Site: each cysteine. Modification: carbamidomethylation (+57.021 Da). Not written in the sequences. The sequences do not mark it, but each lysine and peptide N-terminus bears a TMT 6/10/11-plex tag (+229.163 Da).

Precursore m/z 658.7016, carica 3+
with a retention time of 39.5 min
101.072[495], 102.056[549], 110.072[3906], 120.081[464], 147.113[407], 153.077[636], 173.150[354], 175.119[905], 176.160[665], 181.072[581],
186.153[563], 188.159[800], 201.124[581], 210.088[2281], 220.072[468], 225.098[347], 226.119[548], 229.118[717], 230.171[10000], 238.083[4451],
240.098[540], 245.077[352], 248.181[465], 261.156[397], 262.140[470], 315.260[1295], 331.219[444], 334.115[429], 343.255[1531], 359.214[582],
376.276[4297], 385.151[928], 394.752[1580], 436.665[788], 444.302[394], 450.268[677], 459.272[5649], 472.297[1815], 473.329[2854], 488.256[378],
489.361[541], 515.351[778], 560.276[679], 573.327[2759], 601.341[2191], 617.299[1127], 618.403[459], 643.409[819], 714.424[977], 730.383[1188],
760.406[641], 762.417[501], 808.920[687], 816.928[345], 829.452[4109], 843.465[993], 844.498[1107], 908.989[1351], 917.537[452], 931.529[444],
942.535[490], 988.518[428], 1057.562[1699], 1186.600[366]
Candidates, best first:
1. LEELDLDEQQRK (firm, 99%)
Formula: C79[13C]8H146N20[15N]2O29
Error: -0.3 ppm
Explained intensity: 53%
Bonds covered: 9 of 11
Taxon: Mus musculus
Stretches of unproven order: Q9-R11
Peak annotations:
intact tag	230.171
y5++	459.272
y1	376.276
b5	829.452
y7++	573.327
b3	601.341
b2	472.297
b7	1057.562
y4++	394.752
b1	343.255
a1	315.260
b4	714.424
y3-NH3	643.409
y2-NH3	515.351
y5-H2O++	450.268
Imm-E	102.056
Imm-Q	101.072
b6	942.535
y5	917.537
a2	444.302
b8	1186.600

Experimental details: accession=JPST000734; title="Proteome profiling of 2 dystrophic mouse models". The sample originates from Mus musculus. Proteolysis: trypsin. Note that the data were acquired on Q Exactive with HCD fragmentation.